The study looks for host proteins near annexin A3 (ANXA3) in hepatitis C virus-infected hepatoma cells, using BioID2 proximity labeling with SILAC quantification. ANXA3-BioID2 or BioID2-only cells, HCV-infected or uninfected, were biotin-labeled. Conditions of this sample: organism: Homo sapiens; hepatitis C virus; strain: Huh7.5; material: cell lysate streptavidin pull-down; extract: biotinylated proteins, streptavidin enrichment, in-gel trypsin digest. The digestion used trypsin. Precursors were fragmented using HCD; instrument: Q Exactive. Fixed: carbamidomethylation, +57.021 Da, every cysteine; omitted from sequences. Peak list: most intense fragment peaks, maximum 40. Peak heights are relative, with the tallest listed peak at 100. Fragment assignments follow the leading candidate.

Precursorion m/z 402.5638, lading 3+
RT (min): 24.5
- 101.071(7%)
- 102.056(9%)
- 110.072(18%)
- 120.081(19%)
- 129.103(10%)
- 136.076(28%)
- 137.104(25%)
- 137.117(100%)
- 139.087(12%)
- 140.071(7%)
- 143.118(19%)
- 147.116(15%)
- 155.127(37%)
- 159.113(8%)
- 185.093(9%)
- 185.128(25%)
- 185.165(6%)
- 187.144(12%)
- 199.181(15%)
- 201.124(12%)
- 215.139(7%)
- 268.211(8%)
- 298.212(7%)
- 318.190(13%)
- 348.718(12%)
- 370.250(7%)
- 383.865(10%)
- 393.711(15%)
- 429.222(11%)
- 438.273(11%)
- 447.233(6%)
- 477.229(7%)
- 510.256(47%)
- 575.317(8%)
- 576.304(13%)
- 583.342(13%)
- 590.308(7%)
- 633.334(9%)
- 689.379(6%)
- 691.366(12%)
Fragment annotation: y1 = 155.127, y2 = 318.190, y3 = 447.233, y4 = 583.342, y5^2 = 348.718, b4 = 510.256, y1-H2O = 137.117, y3-H2O = 429.222, imm. E = 102.056, imm. Y = 136.076
Interpretation: LR(+10.01)DDIK(+8.01)EYK(+8.01)
Estimated confidence: high
Modified residues: a heavy SILAC label on R2, a heavy SILAC label on K6 and a heavy SILAC label on K9 | Formula: C34[13C]18H86N6[15N]8O17 | Monoisotopic mass: 1204.6662 Da | Precursor mass error: +2.8 ppm | Intensity explained: 44% | Protein match: Protein bicaudal D homolog 2 (BICD2, Q8TD16) | Residues: 163-171 | Measured neutral mass: 1204.670 Da | Order not fixed by the main ion series: L1-D4